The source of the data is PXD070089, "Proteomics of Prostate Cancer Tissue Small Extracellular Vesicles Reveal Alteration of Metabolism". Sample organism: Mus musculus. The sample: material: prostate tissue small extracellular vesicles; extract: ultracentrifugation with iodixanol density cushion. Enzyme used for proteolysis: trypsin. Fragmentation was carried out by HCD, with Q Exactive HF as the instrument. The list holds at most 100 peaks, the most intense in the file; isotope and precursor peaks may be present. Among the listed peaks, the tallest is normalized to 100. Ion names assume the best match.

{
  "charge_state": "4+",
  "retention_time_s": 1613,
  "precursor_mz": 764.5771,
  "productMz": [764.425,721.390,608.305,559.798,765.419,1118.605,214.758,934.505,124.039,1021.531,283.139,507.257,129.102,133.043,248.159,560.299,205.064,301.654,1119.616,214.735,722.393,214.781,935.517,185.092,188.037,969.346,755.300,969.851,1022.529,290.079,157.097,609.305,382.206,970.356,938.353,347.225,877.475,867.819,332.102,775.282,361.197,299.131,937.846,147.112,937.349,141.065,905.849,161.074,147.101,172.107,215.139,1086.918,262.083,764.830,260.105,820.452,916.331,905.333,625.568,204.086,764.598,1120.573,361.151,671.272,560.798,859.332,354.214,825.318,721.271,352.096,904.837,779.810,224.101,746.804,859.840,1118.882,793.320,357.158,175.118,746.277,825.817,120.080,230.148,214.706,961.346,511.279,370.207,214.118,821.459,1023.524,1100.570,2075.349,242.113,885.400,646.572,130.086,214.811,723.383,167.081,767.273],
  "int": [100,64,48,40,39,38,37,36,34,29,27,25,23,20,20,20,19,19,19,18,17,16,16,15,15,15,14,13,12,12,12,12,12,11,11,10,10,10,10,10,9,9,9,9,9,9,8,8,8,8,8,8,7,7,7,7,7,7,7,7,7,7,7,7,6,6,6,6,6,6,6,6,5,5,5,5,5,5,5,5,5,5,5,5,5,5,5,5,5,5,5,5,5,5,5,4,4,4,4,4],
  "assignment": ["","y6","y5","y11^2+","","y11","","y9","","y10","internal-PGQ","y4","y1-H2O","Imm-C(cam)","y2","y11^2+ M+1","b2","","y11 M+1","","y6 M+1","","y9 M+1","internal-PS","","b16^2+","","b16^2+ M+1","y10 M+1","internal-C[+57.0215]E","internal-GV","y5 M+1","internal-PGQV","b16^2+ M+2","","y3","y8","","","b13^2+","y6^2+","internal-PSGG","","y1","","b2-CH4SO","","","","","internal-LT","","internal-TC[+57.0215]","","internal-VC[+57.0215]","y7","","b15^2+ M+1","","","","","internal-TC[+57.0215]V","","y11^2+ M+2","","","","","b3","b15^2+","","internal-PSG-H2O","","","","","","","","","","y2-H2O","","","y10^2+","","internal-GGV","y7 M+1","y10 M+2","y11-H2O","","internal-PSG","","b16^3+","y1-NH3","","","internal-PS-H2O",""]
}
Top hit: GM[+15.9949]M[+15.9949]C[+57.0215]QDHSC[+57.0215]KPGQVC[+57.0215]EPSGGVLTC[+57.0215]VTK 98%
PTMs: oxidation on M2, oxidation on M3, carbamidomethylation on C4, carbamidomethylation on C9, carbamidomethylation on C15 and carbamidomethylation on C24; Chemical formula: C120H199N37O44S6; Calculated monoisotopic mass: 3054.2796 Da; Precursor mass error: -0.1 ppm; Backbone bonds with an ion: 15 of 26; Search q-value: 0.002